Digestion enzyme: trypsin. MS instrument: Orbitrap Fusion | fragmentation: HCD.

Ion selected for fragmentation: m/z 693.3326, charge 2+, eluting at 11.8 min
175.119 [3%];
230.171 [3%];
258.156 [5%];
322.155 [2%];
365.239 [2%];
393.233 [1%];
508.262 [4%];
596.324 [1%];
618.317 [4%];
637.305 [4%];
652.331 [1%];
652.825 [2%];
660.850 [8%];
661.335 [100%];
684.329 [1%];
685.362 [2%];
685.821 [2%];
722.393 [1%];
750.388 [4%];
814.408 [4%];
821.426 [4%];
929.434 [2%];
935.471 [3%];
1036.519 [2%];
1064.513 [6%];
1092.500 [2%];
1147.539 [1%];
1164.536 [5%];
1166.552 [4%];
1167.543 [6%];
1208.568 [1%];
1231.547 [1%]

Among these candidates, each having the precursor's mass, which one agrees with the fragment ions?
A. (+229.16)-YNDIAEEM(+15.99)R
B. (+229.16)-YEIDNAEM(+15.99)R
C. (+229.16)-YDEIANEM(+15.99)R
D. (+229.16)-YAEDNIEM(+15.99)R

Option C.

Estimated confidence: secure
Assignments:
175.119,y1
230.171,whole tag
258.156,y2-CH4SO
322.155,y2
365.239,a1
393.233,b1
508.262,b2
637.305,b3
661.335,precursor-CH4SO(2+)
684.329,precursor-H2O(2+)
685.362,y6-CH4SO
722.393,a4
750.388,b4
814.408,y7-CH4SO
821.426,b5
929.434,y8-CH4SO
935.471,b6
1036.519,a7
1064.513,b7